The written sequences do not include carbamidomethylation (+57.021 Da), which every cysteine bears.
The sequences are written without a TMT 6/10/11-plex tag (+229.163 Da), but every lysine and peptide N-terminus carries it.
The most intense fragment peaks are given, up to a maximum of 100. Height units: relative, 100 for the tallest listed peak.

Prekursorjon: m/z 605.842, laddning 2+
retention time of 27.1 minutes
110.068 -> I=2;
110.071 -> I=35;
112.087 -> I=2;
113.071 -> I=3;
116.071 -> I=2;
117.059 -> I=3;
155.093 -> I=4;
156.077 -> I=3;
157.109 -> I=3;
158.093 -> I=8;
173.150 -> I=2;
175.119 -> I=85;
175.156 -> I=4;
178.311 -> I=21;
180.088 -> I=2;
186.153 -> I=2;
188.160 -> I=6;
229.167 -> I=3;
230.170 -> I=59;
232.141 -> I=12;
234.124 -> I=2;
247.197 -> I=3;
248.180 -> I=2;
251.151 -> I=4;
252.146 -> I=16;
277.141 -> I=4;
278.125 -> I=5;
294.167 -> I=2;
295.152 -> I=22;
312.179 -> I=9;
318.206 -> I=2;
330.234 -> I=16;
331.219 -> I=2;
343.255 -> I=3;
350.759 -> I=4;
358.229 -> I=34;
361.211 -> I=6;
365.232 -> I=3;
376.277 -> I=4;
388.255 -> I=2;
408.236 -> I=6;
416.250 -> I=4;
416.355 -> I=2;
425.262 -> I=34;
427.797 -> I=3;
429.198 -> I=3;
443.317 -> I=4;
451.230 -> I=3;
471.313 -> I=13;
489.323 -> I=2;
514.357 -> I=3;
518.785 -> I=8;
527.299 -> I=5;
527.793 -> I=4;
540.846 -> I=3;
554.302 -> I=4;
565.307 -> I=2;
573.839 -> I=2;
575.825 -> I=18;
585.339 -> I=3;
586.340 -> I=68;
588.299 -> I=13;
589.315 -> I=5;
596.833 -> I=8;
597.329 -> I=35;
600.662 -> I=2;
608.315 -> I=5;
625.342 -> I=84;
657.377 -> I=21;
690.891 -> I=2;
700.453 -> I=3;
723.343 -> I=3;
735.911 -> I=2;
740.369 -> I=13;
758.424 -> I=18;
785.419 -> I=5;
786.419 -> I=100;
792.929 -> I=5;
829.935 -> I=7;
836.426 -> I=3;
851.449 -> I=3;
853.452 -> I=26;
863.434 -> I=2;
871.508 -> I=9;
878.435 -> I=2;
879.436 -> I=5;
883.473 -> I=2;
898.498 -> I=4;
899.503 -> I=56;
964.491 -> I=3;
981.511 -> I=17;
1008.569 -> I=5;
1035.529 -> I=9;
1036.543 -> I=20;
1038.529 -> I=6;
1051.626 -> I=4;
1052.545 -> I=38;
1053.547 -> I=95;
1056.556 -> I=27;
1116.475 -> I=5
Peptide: QLDAEIHR
Estimated probability: 0.99
Chemical formula: C49[13C]4H88N15[15N]O16 | Bonds covered: 7 of 7
Fragment ions: imm H = 110.071, imm R-17 = 112.087, y1-18 = 157.109, y1-17 = 158.093, y1 = 175.119, intact tag = 230.170, int IH = 251.151, y2-18 = 294.167, y2-17 = 295.152, y2 = 312.179, a1 = 330.234, b1 = 358.229, y3-17 = 408.236, y3 = 425.262, int LDAE = 429.198, a2 = 443.317, int AEIH = 451.230, b2 = 471.313, b7^2+ = 518.785, y4 = 554.302, b3 = 586.340, parent-18^2+ = 596.833, parent-17^2+ = 597.329, y5-17 = 608.315, y5 = 625.342, b4 = 657.377, y6-17 = 723.343, y6 = 740.369, a5 = 758.424, b5 = 786.419, y7-17 = 836.426, y7 = 853.452, a6 = 871.508, b6 = 899.503

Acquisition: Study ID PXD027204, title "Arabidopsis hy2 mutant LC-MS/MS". Source species: Arabidopsis thaliana. Sample details: strain: Col-4; material: seedlings; genotype: wild type; medium: half-strength Murashige and Skoog, 1% sucrose, agar; fraction: 5. Proteolysis: trypsin. MS2 spectra: HCD, acquired on Orbitrap Fusion Lumos.